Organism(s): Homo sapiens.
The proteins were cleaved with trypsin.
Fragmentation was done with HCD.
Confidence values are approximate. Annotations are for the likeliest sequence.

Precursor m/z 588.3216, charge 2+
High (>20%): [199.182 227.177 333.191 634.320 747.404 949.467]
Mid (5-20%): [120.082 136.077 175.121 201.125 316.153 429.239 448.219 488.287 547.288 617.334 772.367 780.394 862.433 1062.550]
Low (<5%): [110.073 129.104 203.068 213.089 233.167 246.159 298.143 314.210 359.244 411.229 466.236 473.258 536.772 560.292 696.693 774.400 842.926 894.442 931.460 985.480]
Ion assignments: 175.121 (y1), 199.182 (a2), 201.125 (internal-LS), 203.068 (internal-SD), 227.177 (b2), 246.159 (y2), 298.143 (internal-LSD-H2O), 314.210 (b3), 316.153 (internal-LSD), 333.191 (y3), 411.229 (b4-H2O), 429.239 (b4), 448.219 (y4), 466.236 (y9-H2O++), 547.288 (y5), 634.320 (y6), 747.404 (y7), 862.433 (y8), 931.460 (y9-H2O), 949.467 (y9), 1062.550 (y10)
Possible identities:
1) LLSDLSVDSAR [0.99]
Mods: none
Chemical formula: C49H86N14O19
Matched intensity: 81%
Precursor neutral mass: 1174.629 Da